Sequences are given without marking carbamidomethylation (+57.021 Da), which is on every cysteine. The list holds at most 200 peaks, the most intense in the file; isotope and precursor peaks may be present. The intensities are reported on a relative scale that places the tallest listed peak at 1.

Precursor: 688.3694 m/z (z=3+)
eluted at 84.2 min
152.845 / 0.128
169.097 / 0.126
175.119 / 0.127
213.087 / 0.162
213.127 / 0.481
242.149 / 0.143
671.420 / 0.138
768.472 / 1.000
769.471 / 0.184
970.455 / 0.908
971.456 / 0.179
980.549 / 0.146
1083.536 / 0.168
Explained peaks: 175.119 y1, 671.420 y6, 768.472 y7, 980.549 y9, 970.455 b10, 1083.536 b11, 169.097 internal PA, 213.087 internal PD, 242.149 internal LQ, 769.471 y7 13C, 971.456 b10 13C
Best hit: ASPSRGDLADIPDPALQALR
P(correct): 90%
Not ruled out: none found
Elemental formula: C88H147N27O30; Monoisotopic mass: 2062.0807 Da; Mass error: +2.7 ppm; Intensity explained: 84%

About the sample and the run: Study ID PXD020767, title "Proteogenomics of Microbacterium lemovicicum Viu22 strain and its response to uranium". The sample under study is from Microbacterium sp. LEw-1055. Shotgun proteomics of the bacterium Microbacterium lemovicicum Viu22 exposed to 10 µM uranyl nitrate versus an untreated control, sampled at 30 min, 4 h and 24 h. Proteins were identified against a database derived from the strain's complete genome. Recorded for this sample: strain: Viu22. The proteins were cleaved with trypsin. The spectra were recorded on Q Exactive HF.